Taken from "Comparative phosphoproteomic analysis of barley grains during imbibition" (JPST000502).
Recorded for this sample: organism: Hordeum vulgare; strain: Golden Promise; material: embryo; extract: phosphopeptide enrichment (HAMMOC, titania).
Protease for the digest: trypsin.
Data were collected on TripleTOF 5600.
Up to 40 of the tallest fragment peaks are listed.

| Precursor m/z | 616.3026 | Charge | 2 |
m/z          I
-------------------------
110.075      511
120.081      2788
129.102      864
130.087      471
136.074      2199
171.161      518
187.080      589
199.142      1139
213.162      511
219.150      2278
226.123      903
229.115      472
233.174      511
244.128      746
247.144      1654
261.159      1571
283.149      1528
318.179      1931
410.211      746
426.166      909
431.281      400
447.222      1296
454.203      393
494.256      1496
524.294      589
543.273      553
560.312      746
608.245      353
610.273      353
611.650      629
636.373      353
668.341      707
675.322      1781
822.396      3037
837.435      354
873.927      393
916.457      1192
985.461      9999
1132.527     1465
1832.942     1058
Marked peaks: F immonium 120.081 | y1-H2O 129.102 | y1-NH3 130.087 | Y immonium 136.074 | a2 219.150 | y2-NH3 244.128 | b2 247.144 | y2 261.159 | b3 410.211 | YFD internal 426.166 | y4 447.222 | y5-NH3 543.273 | y5 560.312 | y6 675.322 | y7 822.396 | y8 985.461 | y9 1132.527
Best match: VFYFDIGENK (very strong, 99%)
PTMs: none; Precursor mass error: -1.2 ppm; Order not shown by the fragments: G7-E8, N9-K10